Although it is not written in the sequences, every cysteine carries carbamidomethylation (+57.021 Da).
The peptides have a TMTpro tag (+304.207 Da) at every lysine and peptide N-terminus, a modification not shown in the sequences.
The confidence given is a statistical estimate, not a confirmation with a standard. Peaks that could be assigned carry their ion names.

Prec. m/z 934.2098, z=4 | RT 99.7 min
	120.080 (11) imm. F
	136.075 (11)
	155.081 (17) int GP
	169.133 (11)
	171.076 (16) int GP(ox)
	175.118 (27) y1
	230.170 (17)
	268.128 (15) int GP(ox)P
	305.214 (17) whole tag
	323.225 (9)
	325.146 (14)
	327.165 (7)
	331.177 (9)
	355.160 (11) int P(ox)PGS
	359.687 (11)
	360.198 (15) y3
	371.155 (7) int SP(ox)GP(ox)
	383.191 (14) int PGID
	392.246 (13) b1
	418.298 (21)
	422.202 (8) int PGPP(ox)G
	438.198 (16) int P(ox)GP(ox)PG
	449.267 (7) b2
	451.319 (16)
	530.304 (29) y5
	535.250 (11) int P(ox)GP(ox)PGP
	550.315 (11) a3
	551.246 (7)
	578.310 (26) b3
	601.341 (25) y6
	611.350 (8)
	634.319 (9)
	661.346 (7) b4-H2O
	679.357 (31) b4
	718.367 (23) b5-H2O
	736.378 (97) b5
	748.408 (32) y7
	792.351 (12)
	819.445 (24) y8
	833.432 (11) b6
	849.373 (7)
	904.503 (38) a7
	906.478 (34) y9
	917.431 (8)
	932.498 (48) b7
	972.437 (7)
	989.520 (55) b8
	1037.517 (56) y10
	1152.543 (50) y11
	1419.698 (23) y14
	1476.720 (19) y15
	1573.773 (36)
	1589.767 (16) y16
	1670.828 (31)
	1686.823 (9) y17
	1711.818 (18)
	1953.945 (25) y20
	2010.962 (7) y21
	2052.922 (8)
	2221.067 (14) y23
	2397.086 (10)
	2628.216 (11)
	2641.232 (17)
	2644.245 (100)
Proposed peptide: SGETGPVGP(ox)PGSP(ox)GP(ox)PGPP(ox)GPP(ox)GPGIDMSAFAGLGQR
Probability: 15%
Lower-ranked matches: SGETGPVGP(ox)PGSP(ox)GPP(ox)GP(ox)P(ox)GPPGPGIDMSAFAGLGQR 10%; SGETGPVGPP(ox)GSP(ox)GP(ox)PGP(ox)P(ox)GPPGPGIDMSAFAGLGQR 10%; SGETGPVGP(ox)P(ox)GSP(ox)GPPGP(ox)P(ox)GPPGPGIDMSAFAGLGQR 10%
These differ only in where the modification sits.

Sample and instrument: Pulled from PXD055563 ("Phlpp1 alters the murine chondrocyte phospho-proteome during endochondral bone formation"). Taxonomy: Mus musculus. Conditions of this sample: material: chondrocytes; extract: total protein (unenriched); fraction: 01. Protease: trypsin. MS instrument: Orbitrap Fusion Lumos.